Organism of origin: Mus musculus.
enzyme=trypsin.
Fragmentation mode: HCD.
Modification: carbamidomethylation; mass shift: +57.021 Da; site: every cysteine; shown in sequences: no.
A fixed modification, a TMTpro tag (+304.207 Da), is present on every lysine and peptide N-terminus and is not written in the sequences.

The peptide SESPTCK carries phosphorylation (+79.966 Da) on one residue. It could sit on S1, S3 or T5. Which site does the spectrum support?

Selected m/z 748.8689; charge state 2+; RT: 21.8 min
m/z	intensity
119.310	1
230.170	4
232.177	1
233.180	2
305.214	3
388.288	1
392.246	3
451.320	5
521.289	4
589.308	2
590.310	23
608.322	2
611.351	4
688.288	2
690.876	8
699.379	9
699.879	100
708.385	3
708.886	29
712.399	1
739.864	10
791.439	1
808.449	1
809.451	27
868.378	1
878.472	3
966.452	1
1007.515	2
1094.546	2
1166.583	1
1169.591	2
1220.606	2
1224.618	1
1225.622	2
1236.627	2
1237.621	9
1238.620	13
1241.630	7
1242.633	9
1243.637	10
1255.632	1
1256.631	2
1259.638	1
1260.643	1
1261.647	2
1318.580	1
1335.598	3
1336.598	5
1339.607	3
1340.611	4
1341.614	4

S3 bears the modification, and the peptide is SES(ph)PTCK. Take b1+ at 392.246 and b2+ at 521.289: this evidence fits S3 and not S1. A fit to b3+ at 688.288, y3+ at 712.399 and y4+ at 809.451 is obtained with S3 and not with T5.

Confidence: firm, 99%
Labelled peaks:
m/z 305.214: whole tag
m/z 392.246: b1+
m/z 451.320: y1+
m/z 521.289: b2+
m/z 590.310: b3-H3PO4+
m/z 611.351: y2+
m/z 688.288: b3+
m/z 699.879: p-H3PO4++
m/z 712.399: y3+
m/z 739.864: p-H2O++
m/z 791.439: y4-H2O+
m/z 809.451: y4+
m/z 868.378: b5-H2O+
m/z 878.472: y5-H3PO4+
m/z 1007.515: y6-H3PO4+